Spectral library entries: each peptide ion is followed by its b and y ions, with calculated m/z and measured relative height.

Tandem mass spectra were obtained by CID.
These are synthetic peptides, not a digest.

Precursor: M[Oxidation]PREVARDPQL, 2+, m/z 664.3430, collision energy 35
357.21; 20% (y3),
428.73; 2% (b7^2+),
472.24; 1% (y4),
486.24; 100% (b8^2+),
530.24; 2% (b4),
534.77; 2% (b9^2+),
542.30; 8% (y9^2+),
598.80; 12% (b10^2+),
628.34; 2% (y5),
629.31; 2% (b5),
699.38; 3% (y6),
700.34; 3% (b6),
798.45; 3% (y7),
927.49; 3% (y8),
971.47; 10% (b8)

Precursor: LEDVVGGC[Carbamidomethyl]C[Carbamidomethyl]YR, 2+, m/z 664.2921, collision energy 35
243.13; 6% (b2),
338.18; 2% (y2),
358.16; 15% (b3),
436.18; 3% (y7^2+),
457.23; 18% (b4),
498.21; 4% (y3),
543.23; 3% (y9^2+),
556.30; 28% (b5),
613.32; 7% (b6),
658.24; 5% (y4),
715.27; 22% (y5),
772.29; 100% (y6),
830.37; 2% (b8),
871.35; 46% (y7),
970.42; 6% (y8),
990.40; 1% (b9),
1085.45; 13% (y9),
1153.47; 3% (b10)

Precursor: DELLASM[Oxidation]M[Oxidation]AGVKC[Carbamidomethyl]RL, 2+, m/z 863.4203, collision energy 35
358.16; 33% (b3),
448.23; 33% (y3),
576.33; 67% (y4),
628.30; 33% (y11^2+),
732.42; 67% (y6),
741.39; 67% (y13^2+),
776.35; 17% (b7),
797.87; 67% (b14^2+),
803.46; 33% (y7),
805.91; 100% (y14^2+),
950.49; 17% (y8),
1184.56; 33% (y10),
1255.60; 33% (y11)

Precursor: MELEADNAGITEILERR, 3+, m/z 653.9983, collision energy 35
261.09; 11% (b2),
374.17; 4% (b3),
503.22; 3% (b4),
543.82; 1% (y9^2+),
574.25; 1% (b5),
636.36; 7% (y11^2+),
693.87; 7% (y12^2+),
729.39; 23% (y13^2+),
793.91; 40% (y14^2+),
850.45; 100% (y15^2+),
914.97; 14% (y16^2+),
916.52; 3% (y7)

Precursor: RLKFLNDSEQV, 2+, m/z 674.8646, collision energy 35
246.14; 13% (y2),
270.19; 11% (b2),
375.19; 4% (y3),
386.75; 3% (b6^2+),
398.29; 25% (b3),
444.26; 13% (b7^2+),
462.22; 7% (y4),
487.77; 4% (b8^2+),
540.27; 4% (y9^2+),
545.36; 16% (b4),
552.30; 24% (b9^2+),
577.25; 4% (y5),
616.33; 100% (b10^2+),
658.44; 36% (b5),
691.29; 4% (y6),
772.48; 27% (b6),
804.37; 6% (y7),
887.51; 69% (b7),
951.44; 7% (y8),
974.54; 13% (b8),
1079.54; 4% (y9),
1103.58; 62% (b9),
1192.62; 1% (y10),
1231.64; 1% (b10)